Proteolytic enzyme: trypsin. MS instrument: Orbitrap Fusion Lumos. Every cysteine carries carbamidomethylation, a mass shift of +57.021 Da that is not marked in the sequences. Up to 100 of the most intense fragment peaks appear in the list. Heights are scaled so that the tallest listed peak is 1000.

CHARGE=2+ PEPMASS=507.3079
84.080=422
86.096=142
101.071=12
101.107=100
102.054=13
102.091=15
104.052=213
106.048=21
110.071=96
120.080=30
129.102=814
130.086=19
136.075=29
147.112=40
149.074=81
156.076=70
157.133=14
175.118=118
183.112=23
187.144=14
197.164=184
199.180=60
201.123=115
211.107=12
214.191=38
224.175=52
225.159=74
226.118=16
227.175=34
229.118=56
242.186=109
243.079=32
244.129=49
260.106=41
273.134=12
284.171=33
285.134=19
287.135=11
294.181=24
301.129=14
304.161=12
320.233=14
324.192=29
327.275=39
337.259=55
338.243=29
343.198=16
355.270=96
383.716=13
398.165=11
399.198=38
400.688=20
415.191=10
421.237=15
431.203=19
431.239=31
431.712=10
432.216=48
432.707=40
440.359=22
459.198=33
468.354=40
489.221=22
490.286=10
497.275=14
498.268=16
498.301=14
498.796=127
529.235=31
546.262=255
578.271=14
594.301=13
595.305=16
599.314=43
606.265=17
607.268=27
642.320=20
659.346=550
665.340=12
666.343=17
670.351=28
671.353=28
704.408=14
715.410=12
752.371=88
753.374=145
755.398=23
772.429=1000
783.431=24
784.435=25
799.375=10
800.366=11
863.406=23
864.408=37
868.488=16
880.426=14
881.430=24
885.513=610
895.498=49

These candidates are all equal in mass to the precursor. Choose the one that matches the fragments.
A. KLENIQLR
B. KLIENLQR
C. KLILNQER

C fits best. Totals of matched b and y ions: 4 for A, 6 for B and 10 for C.

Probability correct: 99%
Peak identities:
- imm(K-NH3), 84.080
- imm(L/I), 86.096
- imm(Q), 101.071
- a1, 101.107
- imm(E), 102.054
- y1, 175.118
- internal-LI-CO, 199.180
- a2, 214.191
- b2-H2O, 224.175
- b2-NH3, 225.159
- internal-LI, 227.175
- b2, 242.186
- y2-NH3, 287.135
- y2, 304.161
- a3, 327.275
- b3-H2O, 337.259
- b3-NH3, 338.243
- b3, 355.270
- y3-NH3, 415.191
- y3, 432.216
- a4, 440.359
- b4, 468.354
- prec-H2O(2+), 498.301
- prec-NH3(2+), 498.796
- y4-NH3, 529.235
- y4, 546.262
- y5-NH3, 642.320
- y5, 659.346
- y6-NH3, 755.398
- y6, 772.429
- y7-NH3, 868.488
- y7, 885.513
Apparently also in the isolation window: MQSAYHFK, 2+, precursor 506.24. Ions: y1 147.112, b2 260.106, y2 294.181, y3 431.239, y4 594.301, y5 665.340, y6 752.371, y7 880.426